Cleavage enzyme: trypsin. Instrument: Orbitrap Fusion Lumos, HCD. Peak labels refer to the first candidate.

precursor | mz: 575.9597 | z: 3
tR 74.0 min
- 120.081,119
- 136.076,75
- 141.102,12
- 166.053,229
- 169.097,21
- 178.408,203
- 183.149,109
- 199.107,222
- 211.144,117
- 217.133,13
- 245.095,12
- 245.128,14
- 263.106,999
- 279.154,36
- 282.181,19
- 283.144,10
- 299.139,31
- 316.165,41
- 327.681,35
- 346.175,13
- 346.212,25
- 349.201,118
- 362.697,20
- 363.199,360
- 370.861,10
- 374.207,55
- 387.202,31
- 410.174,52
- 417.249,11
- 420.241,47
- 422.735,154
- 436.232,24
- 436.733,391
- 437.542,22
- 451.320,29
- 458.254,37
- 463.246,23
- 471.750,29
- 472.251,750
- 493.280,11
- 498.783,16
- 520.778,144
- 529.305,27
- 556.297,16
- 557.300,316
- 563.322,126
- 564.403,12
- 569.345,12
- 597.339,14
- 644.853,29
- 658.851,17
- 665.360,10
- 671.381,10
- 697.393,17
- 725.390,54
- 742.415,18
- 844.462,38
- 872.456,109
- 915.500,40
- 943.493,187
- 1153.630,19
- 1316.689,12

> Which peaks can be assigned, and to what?
| m/z | ion |
|---|---|
| 263.106 | y2 |
| 472.251 | b6^2 |
| 436.733 | b5^2 |
| 363.199 | b4^2 |
| 557.300 | b2 |
| 166.053 | y1 |
| 199.107 | y2-64 |
| 943.493 | b6 |
| 520.778 | b7^2 |
| 120.081 | imm F |
| 211.144 | internal PL |
| 183.149 | internal PL-28 |
| 872.456 | b5 |
| 136.076 | imm Y |
| 374.207 | internal PLY |
| 725.390 | b4 |
| 410.174 | y3 |
| 420.241 | b1 |
| 316.165 | internal PAF |
| 915.500 | a6 |
| 844.462 | a5 |
| 279.154 | b2^2 |
| 327.681 | b3^2 |
| 387.202 | internal PAFA |
| 529.305 | a2 |
| 463.246 | b6-18^2 |
| 169.097 | internal PA |
| 1153.630 | b8 |
| 282.181 | internal APL |
| 658.851 | b9^2 |
| 697.393 | a4 |
| 245.128 | internal FP |
| 597.339 | internal PAFAPL |
| 217.133 | internal FP-28 |
| 346.175 | y3-64 |
| 141.102 | internal PA-28 |
| 1316.689 | b9 |
| 245.095 | y2-18 |

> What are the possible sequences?
* (+304.21)-DHPAFAPLYFPM(+15.99) 99%

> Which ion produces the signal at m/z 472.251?
Peak m/z 472.251 -> b6^2: the first 6 residues (DHPAFA), charge 2+.

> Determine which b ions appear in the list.
b1, b2, b3, b4, b5, b6, b7, b8 and b9.